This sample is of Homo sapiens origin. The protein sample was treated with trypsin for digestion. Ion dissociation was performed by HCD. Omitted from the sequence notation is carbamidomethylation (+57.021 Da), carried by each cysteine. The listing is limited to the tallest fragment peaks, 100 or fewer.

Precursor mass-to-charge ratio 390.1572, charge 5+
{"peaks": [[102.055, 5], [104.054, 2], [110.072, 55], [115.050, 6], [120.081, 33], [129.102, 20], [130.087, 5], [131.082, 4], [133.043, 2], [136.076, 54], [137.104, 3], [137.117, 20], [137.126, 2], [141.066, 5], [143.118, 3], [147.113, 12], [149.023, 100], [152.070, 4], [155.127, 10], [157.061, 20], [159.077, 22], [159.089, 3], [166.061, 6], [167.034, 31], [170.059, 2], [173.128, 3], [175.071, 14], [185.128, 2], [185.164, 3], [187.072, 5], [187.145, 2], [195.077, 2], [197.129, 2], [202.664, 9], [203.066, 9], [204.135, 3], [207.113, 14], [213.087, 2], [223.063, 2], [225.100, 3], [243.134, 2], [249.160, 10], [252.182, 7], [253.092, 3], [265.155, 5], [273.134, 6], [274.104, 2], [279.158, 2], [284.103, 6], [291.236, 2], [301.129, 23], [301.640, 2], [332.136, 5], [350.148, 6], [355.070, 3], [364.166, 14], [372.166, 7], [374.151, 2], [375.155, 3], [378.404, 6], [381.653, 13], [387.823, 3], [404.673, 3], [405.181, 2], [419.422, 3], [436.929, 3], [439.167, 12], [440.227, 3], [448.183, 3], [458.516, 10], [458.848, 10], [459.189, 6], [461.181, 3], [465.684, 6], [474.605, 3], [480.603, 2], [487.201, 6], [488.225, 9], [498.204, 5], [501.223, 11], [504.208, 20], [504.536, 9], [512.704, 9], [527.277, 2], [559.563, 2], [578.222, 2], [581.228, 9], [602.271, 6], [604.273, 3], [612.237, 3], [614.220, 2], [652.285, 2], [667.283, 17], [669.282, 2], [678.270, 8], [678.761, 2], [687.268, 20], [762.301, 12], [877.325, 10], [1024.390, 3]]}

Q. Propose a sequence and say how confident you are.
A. SDAYHPDHFN[Deamidated]CTHCGK
Confidence: almost certain, 99%

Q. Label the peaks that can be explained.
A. immonium H at 110.072, immonium Y at 136.076, immonium F at 120.081, y12+++ at 504.208, y11++ at 687.268, y1-H2O+ at 129.102, a2+ at 175.071, y3+ at 364.166, y6++ at 381.653, y7++ at 439.167, y1+ at 147.113, y6+ at 762.301, y4+ at 501.223, y7+ at 877.325, y11+++ 13C at 458.848, y11+++ at 458.516, y8++ at 512.704, b2+ at 203.066, y9++ at 581.228, y11-H2O++ at 678.270, internal AYH at 372.166, internal HPD at 350.148, y5+ at 602.271, internal HPDH at 487.201, y1-NH3+ at 130.087, y2+ at 204.135, internal PDHFN[Deamidated] at 612.237, y9+++ at 387.823, y8+ at 1024.390, y11-NH3++ at 678.761, b3+ at 274.104, immonium C(cam) at 133.043, y5++ at 301.640